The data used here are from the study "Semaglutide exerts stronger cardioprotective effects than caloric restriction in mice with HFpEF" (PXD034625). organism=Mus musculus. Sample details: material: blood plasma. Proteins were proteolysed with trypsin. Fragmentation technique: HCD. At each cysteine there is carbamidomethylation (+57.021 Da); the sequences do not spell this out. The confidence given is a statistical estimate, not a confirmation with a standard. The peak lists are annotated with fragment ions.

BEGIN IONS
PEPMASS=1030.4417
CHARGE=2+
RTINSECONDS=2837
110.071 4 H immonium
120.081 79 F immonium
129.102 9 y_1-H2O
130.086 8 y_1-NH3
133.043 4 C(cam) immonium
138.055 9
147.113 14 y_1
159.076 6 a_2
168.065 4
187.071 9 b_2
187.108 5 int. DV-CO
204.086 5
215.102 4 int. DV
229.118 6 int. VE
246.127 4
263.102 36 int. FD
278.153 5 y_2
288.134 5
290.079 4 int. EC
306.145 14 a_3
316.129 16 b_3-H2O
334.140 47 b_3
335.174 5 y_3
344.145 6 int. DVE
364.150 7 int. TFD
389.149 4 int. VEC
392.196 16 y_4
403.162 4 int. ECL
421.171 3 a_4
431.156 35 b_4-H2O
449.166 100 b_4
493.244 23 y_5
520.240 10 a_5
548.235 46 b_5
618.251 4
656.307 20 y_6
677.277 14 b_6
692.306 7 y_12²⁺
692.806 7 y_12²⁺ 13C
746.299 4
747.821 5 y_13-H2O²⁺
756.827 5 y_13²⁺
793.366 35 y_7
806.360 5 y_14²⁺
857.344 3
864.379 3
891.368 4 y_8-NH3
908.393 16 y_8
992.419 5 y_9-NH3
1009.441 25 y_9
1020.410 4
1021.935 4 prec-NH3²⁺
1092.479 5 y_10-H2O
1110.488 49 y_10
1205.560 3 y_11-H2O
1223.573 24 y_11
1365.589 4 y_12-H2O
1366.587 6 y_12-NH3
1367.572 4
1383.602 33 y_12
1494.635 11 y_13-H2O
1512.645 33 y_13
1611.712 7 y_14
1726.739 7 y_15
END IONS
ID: [Formyl]-GTFDVECLTTDHYTGGMK
How sure: high
Elemental formula: C87H130N22O32S2
Theoretical neutral mass: 2058.8663 Da
Matched intensity: 95%
From protein: Ceruloplasmin (Cp, Q61147)
Protein positions: 688-705
Protein's organism: Mus musculus